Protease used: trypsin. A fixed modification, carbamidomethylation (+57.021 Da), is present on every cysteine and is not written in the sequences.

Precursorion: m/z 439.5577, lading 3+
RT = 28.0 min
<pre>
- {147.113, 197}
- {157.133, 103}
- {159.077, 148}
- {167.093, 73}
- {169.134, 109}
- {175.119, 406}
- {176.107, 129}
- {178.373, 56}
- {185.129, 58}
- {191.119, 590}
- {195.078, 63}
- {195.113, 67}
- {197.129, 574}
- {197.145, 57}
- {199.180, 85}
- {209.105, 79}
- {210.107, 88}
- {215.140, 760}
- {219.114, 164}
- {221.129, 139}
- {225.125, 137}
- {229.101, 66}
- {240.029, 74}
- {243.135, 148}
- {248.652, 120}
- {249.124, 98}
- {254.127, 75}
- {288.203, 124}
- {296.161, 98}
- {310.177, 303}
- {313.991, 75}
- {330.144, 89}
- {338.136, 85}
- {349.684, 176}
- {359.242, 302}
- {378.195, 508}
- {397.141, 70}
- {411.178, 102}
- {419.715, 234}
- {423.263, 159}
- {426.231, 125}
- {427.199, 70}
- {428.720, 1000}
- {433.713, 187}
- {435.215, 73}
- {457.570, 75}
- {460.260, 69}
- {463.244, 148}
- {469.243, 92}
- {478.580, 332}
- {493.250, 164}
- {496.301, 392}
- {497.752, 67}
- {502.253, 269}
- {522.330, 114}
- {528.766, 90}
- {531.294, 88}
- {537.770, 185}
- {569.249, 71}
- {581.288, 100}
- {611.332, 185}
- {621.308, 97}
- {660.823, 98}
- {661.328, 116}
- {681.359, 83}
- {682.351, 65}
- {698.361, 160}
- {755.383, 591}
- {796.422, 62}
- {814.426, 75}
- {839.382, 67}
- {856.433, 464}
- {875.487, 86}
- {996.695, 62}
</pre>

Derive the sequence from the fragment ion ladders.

Precursor record: m/z 439.5577 | charge 3+ | neutral mass 1315.651 Da.

y-ion series, C-terminus onward, starting at 19.018 (water plus a proton):
y1 175.119: +156.101 = R
y2 288.203: +113.084 = L/I
y3 359.242: +71.039 = A
y4 496.301: +137.059 = H
y5 611.332: +115.031 = D
y6 698.361: +87.029 = S
y7 755.383: +57.022 = G
y8 856.433: +101.050 = T
Step from the last y ion to MH+: 460.23 = a gap that this step does not resolve

The steps fix {460.23}TGSDHALR, where a mass stands for residues that they leave open. I and L are not distinguished.

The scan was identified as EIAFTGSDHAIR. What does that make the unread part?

460.23: EIAF, 460.232 by calculation
Calculated mass 1315.652 Da; observed 1315.651 Da.

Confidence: 99%
Assigned peaks: y1 (175.119); y2 (288.203); y3 (359.242); y4 (496.301); y4 2+ (248.652); y5 (611.332); y6 (698.361); y6 2+ (349.684); y7 (755.383); y7 2+ (378.195); y8 (856.433); y8 2+ (428.720); y9 2+ (502.253); y10 2+ (537.770); b2 (243.135); y8-H2O 2+ (419.715); y9-H2O 2+ (493.250); y10-H2O 2+ (528.766); b2-H2O (225.125); b3-H2O (296.161); a2 (215.140); int(IA-CO) (157.133); int(TG) (159.077); int(IA) (185.129); int(AF-CO) (191.119); int(HA) (209.105); int(AF) (219.114); int(FT-CO) (221.129); int(FT) (249.124)